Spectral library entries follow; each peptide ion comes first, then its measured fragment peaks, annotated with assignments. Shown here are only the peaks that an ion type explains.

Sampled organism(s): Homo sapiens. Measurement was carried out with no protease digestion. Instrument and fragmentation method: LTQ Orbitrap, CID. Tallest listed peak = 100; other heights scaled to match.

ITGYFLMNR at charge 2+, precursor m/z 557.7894
<peaks>
187.1436 = 8 a2
215.1384 = 9 b2
254.1490 = 5 b3-H2O
289.1611 = 9 y2
407.2277 = 18 a4
420.2014 = 26 y3
435.2249 = 11 b4
501.2450 = 7 y8 2+
533.2848 = 32 y4
548.7828 = 35 prec-H2O 2+
582.2910 = 14 b5
677.3668 = 5 b6-H2O
680.3535 = 67 y5
695.3765 = 11 b6
826.4157 = 5 b7
843.4166 = 9 y6
900.4373 = 100 y7
1001.4845 = 15 y8
</peaks>
Certainty: confident, 99%

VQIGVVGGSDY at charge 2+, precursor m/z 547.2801
<peaks>
497.3069 = 77 b5
498.1810 = 15 y5
596.3790 = 12 b6
597.2507 = 100 y6
753.3384 = 7 y8
866.4229 = 66 y9
</peaks>
Certainty: confident, 99%